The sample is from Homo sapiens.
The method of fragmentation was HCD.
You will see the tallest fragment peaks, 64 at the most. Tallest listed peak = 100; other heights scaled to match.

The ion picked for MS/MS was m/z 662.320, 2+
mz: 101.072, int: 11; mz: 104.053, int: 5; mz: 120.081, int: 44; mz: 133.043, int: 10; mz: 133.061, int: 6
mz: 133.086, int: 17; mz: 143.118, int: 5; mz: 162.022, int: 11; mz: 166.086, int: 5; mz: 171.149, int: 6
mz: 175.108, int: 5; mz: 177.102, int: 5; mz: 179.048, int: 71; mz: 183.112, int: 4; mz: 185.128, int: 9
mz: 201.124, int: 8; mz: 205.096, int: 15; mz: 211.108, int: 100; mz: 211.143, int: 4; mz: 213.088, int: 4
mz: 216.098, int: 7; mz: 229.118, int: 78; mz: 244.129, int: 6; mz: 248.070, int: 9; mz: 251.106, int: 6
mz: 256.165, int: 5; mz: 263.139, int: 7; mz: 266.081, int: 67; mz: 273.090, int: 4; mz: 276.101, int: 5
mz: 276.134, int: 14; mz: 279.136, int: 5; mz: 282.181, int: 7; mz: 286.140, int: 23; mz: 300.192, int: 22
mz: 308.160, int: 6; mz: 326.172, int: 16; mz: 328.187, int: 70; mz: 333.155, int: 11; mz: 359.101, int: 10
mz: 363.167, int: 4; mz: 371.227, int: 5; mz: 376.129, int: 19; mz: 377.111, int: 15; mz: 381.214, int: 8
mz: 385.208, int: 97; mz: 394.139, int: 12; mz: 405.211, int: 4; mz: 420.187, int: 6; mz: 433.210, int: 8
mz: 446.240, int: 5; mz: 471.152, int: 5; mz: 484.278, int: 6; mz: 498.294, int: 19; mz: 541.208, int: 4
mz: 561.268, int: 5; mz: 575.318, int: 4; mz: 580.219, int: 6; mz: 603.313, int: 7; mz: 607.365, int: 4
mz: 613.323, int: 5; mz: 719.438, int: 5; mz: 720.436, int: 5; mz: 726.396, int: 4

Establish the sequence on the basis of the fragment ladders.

The precursor at m/z 662.320, charge 2+, has a neutral mass of 1322.625 Da.

The y-ion series, read from the C-terminus, with a start of 19.018 (water plus a proton):
y1 179.048: +160.030 = C(+57.02)
y2 266.081: +87.033 = S
y3 394.139: +128.058 = Q
y4 541.208: +147.069 = F
MH+ - last y ion: 782.42 = an open gap

b ions, from the N-terminus, starting at a proton (1.007):
b2 229.118: +228.111 = possibly D + L/I, or E + V, or M + P
b3 328.187: +99.069 = V
b4 385.208: +57.021 = G
b5 498.294: +113.086 = L/I
b6 613.323: +115.029 = D
b7 726.396: +113.073 = L/I

Given the precursor mass, the b ion at 726.396 and the y ion at 541.208 break bonds that are 57.04 apart: G

These singly charged ions give only part of the sequence: <228.111>VGLDLGFQSC(cam). Read L as L or I.

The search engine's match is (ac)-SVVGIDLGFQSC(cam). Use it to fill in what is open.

228.111 Da is (ac)-SV, whose residues add up to 228.111.
Total: 1322.618 Da calculated, 1322.625 Da from the precursor.

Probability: 0.99
Ion assignments: 211.11 b2-H2O, 385.21 b4, 229.12 b2, 179.05 y1, 328.19 b3, 266.08 y2, 120.08 imm(F), 286.14 internal GID, 300.19 a3, 498.29 b5, 376.13 y3-H2O, 377.11 y3-NH3, 205.10 internal GF, 276.13 internal FQ, 394.14 y3, 333.16 internal GFQ, 101.07 imm(Q), 133.04 imm(C(cam)), 248.07 y2-H2O, 433.21 internal DLGF, 201.12 a2, 216.10 internal QS, 580.22 y5-H2O, 420.19 internal GFQS, 446.24 internal LGFQ, 177.10 internal GF-CO, 256.17 internal VVG, 613.32 b6, 541.21 y4, 363.17 internal FQS, 726.40 b7